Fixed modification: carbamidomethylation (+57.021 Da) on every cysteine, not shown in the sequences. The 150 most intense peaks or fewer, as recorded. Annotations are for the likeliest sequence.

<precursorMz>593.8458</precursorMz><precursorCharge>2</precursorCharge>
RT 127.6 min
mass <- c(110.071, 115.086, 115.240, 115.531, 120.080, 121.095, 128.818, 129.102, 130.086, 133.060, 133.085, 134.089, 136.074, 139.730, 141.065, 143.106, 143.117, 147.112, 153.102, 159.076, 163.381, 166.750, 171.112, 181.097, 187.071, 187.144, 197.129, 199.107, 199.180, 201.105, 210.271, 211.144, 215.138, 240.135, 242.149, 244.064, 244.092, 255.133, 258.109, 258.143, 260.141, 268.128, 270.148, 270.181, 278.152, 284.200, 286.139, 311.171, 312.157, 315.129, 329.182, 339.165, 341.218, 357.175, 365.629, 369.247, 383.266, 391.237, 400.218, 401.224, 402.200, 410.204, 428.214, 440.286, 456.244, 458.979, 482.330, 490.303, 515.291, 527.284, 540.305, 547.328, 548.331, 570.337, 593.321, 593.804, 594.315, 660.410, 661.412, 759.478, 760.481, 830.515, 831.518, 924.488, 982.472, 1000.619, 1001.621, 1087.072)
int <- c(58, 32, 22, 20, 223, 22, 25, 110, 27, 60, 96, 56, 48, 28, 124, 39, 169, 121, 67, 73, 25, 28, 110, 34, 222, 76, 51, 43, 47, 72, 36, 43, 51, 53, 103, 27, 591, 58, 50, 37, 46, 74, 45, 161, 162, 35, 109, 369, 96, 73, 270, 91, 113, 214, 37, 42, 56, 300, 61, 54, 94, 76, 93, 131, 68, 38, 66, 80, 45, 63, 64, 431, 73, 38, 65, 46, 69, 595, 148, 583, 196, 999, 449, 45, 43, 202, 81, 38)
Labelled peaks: 147.112 is y1 +K; 278.152 is y2 +M; 391.237 is y3 +L; 490.303 is y4 +V; 547.328 is y5 +G; 660.410 is y6 +I; 759.478 is y7 +V; 830.515 is y8 +A; 1000.619 is y10 +GL; 187.071 is b2 +AD; 244.092 is b3 +G; 357.175 is b4 +L; 428.214 is b5 +A; 527.284 is b6 +V; 129.102 is y1-H2O; 130.086 is y1-NH3; 260.141 is y2-H2O; 339.165 is b4-H2O; 410.204 is b5-H2O; 159.076 is a2; 329.182 is a4; 400.218 is a5; 143.117 is internal GL-CO; 171.112 is internal GL; 242.149 is internal GLA; 270.181 is internal VIG; 286.139 is internal DGL; 341.218 is internal GLAV; 369.247 is internal VIGV; 383.266 is internal IGVL; 401.224 is internal GVLM; 548.331 is y5 isotope; 661.412 is y6 isotope; 760.481 is y7 isotope; 831.518 is y8 isotope; 1001.621 is y10 isotope
Interpretation: ADGLAVIGVLMK (firm, 99%)
Modifications: none
Molecular formula: C53H95N13O15S
Monoisotopic mass: 1185.6791 Da
Precursor mass error: -1.8 ppm
From protein: Carbonic anhydrase 1 (CA1, P00915)
Position in protein: 139-150
Species: Homo sapiens

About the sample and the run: Sample origin: Homo sapiens. Conditions of this sample: material: retinal pigment epithelium, organelle-enriched fraction; clinical group: early AMD (Minnesota Grading System stage 2). Enzymatic digestion was performed using trypsin. Recorded on Orbitrap Fusion Lumos.